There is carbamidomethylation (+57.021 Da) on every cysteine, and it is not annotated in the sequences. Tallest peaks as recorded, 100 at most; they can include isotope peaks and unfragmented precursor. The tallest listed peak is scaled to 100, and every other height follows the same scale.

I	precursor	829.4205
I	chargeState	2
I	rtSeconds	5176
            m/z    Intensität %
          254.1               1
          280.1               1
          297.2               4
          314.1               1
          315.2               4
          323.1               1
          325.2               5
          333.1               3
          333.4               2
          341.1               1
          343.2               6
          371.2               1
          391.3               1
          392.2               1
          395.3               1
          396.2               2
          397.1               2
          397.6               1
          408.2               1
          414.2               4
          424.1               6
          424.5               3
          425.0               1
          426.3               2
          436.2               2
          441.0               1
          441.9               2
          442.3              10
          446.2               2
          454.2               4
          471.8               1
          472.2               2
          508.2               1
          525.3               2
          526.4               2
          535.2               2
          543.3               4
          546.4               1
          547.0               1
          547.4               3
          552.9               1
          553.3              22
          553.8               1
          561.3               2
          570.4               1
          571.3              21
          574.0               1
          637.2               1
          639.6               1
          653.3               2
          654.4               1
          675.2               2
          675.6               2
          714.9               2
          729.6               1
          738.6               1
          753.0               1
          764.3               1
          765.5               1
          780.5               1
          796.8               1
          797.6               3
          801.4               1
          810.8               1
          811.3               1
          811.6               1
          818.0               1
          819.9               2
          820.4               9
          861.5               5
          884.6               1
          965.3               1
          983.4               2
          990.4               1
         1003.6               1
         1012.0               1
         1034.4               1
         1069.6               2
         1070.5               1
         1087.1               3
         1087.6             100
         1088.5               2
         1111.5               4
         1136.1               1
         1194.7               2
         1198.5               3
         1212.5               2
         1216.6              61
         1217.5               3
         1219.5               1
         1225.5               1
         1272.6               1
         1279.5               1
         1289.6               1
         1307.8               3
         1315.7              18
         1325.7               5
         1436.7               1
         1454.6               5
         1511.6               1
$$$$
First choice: AGTLVEPEWQTIEGK 0.99
Mass error: -5.7 ppm | Explained intensity: 75% | From protein: Uncharacterized protein (AB1Y20_017598, A0AB34JKP4) | Position in protein: 85-99 | Organism: Prymnesium parvum
Peak assignments: y9 at 1087.6, y10 at 1216.6, b6-18 at 553.3, b6 at 571.3, y11 at 1315.7, b5 at 442.3, p-18^2 at 820.4, b4 at 343.2, b5-18 at 424.1, b12 at 1325.7, b4-18 at 325.2, y7 at 861.5, b13 at 1454.6, b10 at 1111.5, a6 at 543.3, a5 at 414.2, y10-18 at 1198.5, y10 M+1 at 1217.5, y5 at 547.4, y3 at 333.1, b8 at 797.6, b12-18 at 1307.8, y4 at 446.2, y12^2 at 714.9, b11-18 at 1194.7, y9 M+1 at 1088.5

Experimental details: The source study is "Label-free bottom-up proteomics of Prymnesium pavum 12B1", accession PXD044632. Sample origin: Prymnesium parvum. Cleaved with trypsin. The spectra come from Orbitrap Fusion, and fragmentation was by CID. The fragment scans are low resolution (about ±0.5 m/z).